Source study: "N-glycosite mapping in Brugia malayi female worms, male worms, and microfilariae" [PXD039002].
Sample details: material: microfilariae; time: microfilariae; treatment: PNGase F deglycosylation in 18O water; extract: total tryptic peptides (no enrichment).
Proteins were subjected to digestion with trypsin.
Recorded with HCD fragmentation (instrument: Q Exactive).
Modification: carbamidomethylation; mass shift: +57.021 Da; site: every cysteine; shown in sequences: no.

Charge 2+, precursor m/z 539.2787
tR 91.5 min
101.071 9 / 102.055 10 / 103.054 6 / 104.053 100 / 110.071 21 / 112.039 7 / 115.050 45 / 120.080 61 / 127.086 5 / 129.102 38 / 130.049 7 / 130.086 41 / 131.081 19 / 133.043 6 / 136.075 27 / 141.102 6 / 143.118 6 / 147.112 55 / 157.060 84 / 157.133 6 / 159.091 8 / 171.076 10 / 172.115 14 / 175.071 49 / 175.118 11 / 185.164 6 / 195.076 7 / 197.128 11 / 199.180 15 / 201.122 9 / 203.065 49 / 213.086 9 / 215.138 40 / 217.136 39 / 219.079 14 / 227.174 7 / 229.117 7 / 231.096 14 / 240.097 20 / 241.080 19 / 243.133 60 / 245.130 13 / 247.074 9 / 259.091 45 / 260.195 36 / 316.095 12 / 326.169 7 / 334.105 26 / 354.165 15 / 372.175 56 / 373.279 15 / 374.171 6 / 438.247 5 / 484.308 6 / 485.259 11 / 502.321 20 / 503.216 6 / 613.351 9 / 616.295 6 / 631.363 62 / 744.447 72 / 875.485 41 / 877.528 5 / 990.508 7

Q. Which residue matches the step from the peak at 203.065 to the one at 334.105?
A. Delta = 131.040; match: methionine (M) (residue mass 131.040).

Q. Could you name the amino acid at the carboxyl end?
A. K (lysine).

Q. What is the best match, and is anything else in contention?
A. {"SDMLEELLK": "confident, 99%"}

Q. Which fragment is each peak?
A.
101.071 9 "n/a" / 102.055 10 "imm. E" / 103.054 6 "n/a" / 104.053 100 "imm. M" / 110.071 21 "n/a" / 112.039 7 "n/a" / 115.050 45 "n/a" / 120.080 61 "n/a" / 127.086 5 "n/a" / 129.102 38 "y1-H2O" / 130.049 7 "n/a" / 130.086 41 "y1-NH3" / 131.081 19 "n/a" / 133.043 6 "n/a" / 136.075 27 "n/a" / 141.102 6 "n/a" / 143.118 6 "n/a" / 147.112 55 "y1" / 157.060 84 "n/a" / 157.133 6 "n/a" / 159.091 8 "n/a" / 171.076 10 "n/a" / 172.115 14 "n/a" / 175.071 49 "a2" / 175.118 11 "n/a" / 185.164 6 "n/a" / 195.076 7 "n/a" / 197.128 11 "n/a" / 199.180 15 "int(LL-CO)" / 201.122 9 "n/a" / 203.065 49 "b2" / 213.086 9 "n/a" / 215.138 40 "int(LE-CO)" / 217.136 39 "int(ML-CO)" / 219.079 14 "int(DM-CO)" / 227.174 7 "int(LL)" / 229.117 7 "n/a" / 231.096 14 "int(EE-CO)" / 240.097 20 "n/a" / 241.080 19 "int(EE-H2O)" / 243.133 60 "int(LE)" / 245.130 13 "int(ML)" / 247.074 9 "int(DM)" / 259.091 45 "int(EE)" / 260.195 36 "y2" / 316.095 12 "b3-H2O" / 326.169 7 "n/a" / 334.105 26 "b3" / 354.165 15 "int(LEE-H2O)" / 372.175 56 "int(LEE)" / 373.279 15 "y3" / 374.171 6 "int(MLE)" / 438.247 5 "y7 2+" / 484.308 6 "y4-H2O" / 485.259 11 "int(LEEL)" / 502.321 20 "y4" / 503.216 6 "int(MLEE)" / 613.351 9 "y5-H2O" / 616.295 6 "n/a" / 631.363 62 "y5" / 744.447 72 "y6" / 875.485 41 "y7" / 877.528 5 "n/a" / 990.508 7 "y8"

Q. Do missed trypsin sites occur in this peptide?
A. Zero.

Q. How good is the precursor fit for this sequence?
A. Calc. m/z 539.2785, error +0.4 ppm.